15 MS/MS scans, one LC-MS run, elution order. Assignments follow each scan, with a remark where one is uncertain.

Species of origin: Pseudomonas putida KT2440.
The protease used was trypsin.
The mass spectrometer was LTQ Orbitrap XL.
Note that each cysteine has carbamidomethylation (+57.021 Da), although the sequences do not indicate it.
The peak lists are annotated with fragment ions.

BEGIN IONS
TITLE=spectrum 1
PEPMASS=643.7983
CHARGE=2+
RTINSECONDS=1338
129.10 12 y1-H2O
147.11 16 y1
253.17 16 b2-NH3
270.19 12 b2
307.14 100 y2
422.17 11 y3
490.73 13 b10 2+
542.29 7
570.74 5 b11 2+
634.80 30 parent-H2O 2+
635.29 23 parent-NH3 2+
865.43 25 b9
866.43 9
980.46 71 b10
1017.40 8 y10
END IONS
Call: IRHGSAGADDCK
ID confidence: 0.90
Lower-ranked matches: n/a
Monoisotopic mass: 1285.5833 Da
Residues the ladder does not order: I1-R2, H3-D9

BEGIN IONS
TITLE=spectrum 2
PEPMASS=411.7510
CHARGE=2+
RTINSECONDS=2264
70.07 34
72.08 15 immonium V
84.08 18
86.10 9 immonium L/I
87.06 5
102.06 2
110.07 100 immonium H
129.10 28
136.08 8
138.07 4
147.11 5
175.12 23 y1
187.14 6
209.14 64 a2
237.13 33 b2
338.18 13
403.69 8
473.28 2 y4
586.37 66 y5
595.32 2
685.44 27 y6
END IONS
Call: HVLAQVR
ID confidence: 0.50
Lower-ranked matches: HVIAQVR 0.50
The sequence fits with Ile and with Leu.

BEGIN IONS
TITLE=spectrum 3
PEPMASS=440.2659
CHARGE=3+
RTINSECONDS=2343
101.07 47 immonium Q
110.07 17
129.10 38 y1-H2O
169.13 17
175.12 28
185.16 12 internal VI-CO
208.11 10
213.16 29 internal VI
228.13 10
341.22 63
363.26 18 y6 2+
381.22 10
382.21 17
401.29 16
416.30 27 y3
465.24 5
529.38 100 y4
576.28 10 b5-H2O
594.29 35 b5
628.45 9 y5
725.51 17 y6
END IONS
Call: (-17.03)-QPEKQPVIIRK
ID confidence: 0.90
Lower-ranked matches: n/a
Monoisotopic mass: 1317.7769 Da
Residues the ladder does not order: Q1-Q5, I9-K11

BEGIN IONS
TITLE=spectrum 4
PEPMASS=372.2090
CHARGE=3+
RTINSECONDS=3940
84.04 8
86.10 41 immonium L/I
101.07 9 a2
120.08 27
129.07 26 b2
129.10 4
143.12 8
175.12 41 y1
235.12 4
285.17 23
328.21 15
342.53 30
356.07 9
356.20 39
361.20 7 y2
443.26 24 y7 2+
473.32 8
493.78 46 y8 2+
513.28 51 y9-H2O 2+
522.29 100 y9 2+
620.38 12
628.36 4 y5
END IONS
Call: AGTTRGPIWR
ID confidence: 0.99
Lower-ranked matches: n/a
Monoisotopic mass: 1113.6043 Da
Residues the ladder does not order: T4-R5, G6-I8

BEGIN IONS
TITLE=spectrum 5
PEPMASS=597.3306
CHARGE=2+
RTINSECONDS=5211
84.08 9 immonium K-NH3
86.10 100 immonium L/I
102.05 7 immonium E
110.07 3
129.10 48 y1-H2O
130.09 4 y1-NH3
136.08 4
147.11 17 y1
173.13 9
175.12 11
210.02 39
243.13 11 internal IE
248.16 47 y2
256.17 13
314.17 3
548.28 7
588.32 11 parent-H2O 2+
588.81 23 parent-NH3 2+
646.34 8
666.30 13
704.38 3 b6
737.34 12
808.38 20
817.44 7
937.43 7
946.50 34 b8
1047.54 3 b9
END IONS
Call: RLFEASIETK
ID confidence: 0.90
Lower-ranked matches: n/a
Monoisotopic mass: 1192.6452 Da
Residues the ladder does not order: R1-S6, I7-E8
Further peaks fit a co-eluting peptide: AAIEAAGGKFEE/2 at m/z 596.79, with b3 256.17, y6 666.30, y7 737.34, y8 808.38, y9 937.43

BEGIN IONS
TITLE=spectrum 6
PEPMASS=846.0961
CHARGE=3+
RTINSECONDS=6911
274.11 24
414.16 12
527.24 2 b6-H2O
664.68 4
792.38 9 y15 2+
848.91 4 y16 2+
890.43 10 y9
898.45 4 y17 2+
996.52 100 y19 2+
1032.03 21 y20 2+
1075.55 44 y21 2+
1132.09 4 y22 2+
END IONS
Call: SGELSAPVVIGRDHLDSGSVSSPNR
ID confidence: 0.90
Lower-ranked matches: n/a
Monoisotopic mass: 2535.2677 Da
Residues the ladder does not order: S1-E3, P7-V8, G11-D16, S17-R25

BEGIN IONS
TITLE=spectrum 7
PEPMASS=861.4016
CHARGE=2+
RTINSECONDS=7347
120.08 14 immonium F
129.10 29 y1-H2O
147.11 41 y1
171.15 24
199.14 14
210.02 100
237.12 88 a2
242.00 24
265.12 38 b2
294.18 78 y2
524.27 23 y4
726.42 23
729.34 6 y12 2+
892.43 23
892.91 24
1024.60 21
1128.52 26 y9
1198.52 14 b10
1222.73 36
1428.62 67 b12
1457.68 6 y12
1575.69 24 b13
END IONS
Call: TYESIGFREDTEFK
ID confidence: 0.90
Lower-ranked matches: n/a
Monoisotopic mass: 1720.7944 Da
Residues the ladder does not order: T1-Y2, E3-I5, G6-D10, T11-E12

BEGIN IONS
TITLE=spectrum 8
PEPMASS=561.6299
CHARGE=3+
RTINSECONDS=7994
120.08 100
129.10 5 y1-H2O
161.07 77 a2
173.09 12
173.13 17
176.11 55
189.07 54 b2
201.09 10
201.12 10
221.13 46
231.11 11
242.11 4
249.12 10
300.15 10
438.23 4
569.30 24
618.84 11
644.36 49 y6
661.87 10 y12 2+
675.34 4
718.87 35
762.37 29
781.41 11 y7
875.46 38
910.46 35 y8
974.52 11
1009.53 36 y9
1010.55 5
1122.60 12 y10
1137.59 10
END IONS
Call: GMATSLLVEHPLTGEK
ID confidence: 0.90
Lower-ranked matches: n/a
Monoisotopic mass: 1681.8709 Da
Residues the ladder does not order: G1-M2, A3-T4, S5-L6, P11-K16
Further peaks fit a co-eluting peptide: FTAEVYVLSKEEGGR/3 at m/z 562.29, with b2 249.12, y6 675.34, y7 762.37, y8 875.46, y9 974.52, y10 1137.59

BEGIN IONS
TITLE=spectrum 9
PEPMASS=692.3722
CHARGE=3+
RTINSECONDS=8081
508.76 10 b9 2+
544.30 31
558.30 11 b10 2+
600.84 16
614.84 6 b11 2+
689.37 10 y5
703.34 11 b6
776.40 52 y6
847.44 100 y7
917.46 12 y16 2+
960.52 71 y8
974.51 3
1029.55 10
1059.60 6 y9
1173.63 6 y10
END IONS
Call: KLCSVDKANVLASSQLWR
ID confidence: 0.90
Lower-ranked matches: n/a
Monoisotopic mass: 2074.0993 Da
Residues the ladder does not order: K1-L2, C3-D6, K7-A8, S14-R18

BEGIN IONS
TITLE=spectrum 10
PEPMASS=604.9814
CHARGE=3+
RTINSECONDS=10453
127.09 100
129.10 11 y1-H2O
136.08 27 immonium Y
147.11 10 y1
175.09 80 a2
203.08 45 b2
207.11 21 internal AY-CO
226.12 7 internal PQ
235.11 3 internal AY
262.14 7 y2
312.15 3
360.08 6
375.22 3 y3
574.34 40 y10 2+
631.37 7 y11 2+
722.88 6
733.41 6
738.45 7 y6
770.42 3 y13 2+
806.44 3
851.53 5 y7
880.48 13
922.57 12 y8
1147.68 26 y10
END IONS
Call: AMAYDNPQALHLLLDK
ID confidence: 0.99
Lower-ranked matches: n/a
Monoisotopic mass: 1811.9240 Da
Residues the ladder does not order: A1-M2, Y4-D5, P7-Q8, H11-L13

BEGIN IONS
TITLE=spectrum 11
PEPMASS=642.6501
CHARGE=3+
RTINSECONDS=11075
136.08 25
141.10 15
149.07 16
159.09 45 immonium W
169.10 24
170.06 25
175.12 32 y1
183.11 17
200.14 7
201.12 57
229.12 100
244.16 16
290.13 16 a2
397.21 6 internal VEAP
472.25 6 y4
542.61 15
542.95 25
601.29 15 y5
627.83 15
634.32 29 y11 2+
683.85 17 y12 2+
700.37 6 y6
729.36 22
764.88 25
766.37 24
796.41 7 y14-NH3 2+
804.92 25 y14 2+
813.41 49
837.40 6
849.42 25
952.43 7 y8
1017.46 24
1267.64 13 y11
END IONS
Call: WMELVTTLDHVEAPER
ID confidence: 0.99
Lower-ranked matches: n/a
Monoisotopic mass: 1924.9353 Da
Residues the ladder does not order: W1-M2, E3-L4, T6-L8, D9-H10, A13-E15

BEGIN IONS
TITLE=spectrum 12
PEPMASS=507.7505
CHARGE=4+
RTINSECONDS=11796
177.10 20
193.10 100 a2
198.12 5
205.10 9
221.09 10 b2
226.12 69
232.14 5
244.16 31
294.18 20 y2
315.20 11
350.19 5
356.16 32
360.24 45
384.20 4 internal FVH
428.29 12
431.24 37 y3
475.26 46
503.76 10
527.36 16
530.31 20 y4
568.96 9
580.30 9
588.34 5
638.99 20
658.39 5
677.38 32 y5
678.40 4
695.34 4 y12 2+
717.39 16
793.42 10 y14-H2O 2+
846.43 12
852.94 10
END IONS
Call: GYGFITPQSGDDLFVHFK
ID confidence: 0.90
Lower-ranked matches: n/a
Monoisotopic mass: 2026.9789 Da
Residues the ladder does not order: G1-Y2, G3-T6, P7-L13, F17-K18

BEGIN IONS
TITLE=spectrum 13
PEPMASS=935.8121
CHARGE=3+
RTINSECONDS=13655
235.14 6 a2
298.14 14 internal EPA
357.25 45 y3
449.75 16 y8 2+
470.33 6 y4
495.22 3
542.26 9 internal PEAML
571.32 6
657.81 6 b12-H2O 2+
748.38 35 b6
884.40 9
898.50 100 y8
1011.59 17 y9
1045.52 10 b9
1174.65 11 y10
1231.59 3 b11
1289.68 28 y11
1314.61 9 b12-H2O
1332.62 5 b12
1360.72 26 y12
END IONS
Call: YVDKIEPAEGETLADYLPEAMLPLK
ID confidence: 0.90
Lower-ranked matches: n/a
Monoisotopic mass: 2804.4194 Da
Residues the ladder does not order: Y1-E6, P7-E9, G10-E11, P18-M21, P23-K25

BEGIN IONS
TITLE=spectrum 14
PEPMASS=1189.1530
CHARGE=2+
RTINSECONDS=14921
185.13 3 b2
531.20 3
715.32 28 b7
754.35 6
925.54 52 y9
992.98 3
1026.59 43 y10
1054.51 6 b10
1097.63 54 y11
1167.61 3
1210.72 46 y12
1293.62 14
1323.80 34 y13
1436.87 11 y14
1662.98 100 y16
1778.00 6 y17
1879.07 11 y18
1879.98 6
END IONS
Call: ALGQETDPELLLATPAEVLAVAR
ID confidence: 0.90
Lower-ranked matches: n/a
Monoisotopic mass: 2376.2900 Da
Residues the ladder does not order: A1-L2, G3-E5, P8-E9, P15-R23

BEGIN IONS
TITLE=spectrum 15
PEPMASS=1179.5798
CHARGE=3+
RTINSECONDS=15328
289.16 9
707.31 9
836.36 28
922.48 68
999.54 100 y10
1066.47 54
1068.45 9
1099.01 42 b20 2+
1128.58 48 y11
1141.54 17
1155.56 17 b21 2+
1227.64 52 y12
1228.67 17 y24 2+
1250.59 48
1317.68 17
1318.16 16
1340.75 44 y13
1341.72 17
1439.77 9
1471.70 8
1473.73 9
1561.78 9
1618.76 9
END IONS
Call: NMFQAMEQTLAEHHASISAVIVEPLIQGAGGMR
ID confidence: 0.60
Lower-ranked matches: n/a